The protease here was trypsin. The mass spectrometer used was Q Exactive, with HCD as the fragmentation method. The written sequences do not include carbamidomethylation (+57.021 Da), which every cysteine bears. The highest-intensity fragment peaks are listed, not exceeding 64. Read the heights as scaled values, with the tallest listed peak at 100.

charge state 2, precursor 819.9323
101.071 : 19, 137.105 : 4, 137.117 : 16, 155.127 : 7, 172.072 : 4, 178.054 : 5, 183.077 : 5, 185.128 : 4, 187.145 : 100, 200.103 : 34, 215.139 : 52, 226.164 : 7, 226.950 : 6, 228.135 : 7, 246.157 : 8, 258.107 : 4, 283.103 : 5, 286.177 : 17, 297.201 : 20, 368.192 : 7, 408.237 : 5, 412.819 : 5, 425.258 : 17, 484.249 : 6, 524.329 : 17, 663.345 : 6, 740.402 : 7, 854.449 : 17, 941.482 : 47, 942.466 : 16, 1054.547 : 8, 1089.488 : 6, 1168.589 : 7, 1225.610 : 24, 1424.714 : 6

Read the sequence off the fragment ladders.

Precursor record: m/z 819.9323 | charge 2+ | neutral mass 1637.850 Da.

From the C-terminus, the y series, with water plus one proton (19.018) as its origin:
y1 155.127: +136.109 = K(+8.01)
y2 226.164: +71.037 = A
y3 297.201: +71.037 = A
y4 425.258: +128.057 = Q
y5 524.329: +99.071 = V
y7 740.402: +216.073 = a gap that could be D + T, or E + S
y8 854.449: +114.047 = N
y9 941.482: +87.033 = S
y10 1054.547: +113.065 = L/I
y11 1168.589: +114.042 = N
y12 1225.610: +57.021 = G
y14 1424.714: +199.104 = a gap that could be A + Q
From the end of the y ladder to the whole peptide (MH+): 214.14 = a gap that could be L/I + T

Beginning at a proton (1.007), read the b ions from the N-terminus:
b2 215.139: +214.132 = a gap that could be L/I + T
b3 286.177: +71.038 = A

The complement of y 1225.610 lies 128.08 from b 286.177: Q

Putting the steps together: <214.132>AQGNLSN<216.073>VQAAK[Label:13C(6)15N(2)]. This is not a full sequence. L is written for L/I.

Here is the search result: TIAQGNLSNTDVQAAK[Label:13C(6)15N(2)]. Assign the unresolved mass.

214.132: TI, 214.132 by calculation
216.073: TD, 216.075 by calculation
Peptide mass: 1637.846 Da (calculated).

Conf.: firm, 99%
Marked peaks: 101.071 -> immonium Q, 137.117 -> y1-18, 155.127 -> y1, 172.072 -> internal GN, 185.128 -> internal IA, 187.145 -> a2, 200.103 -> internal AQ, 215.139 -> b2, 226.164 -> y2, 228.135 -> internal NL, 286.177 -> b3, 297.201 -> y3, 408.237 -> y4-17, 425.258 -> y4, 524.329 -> y5, 740.402 -> y7, 854.449 -> y8, 941.482 -> y9, 1054.547 -> y10, 1168.589 -> y11, 1225.610 -> y12, 1424.714 -> y14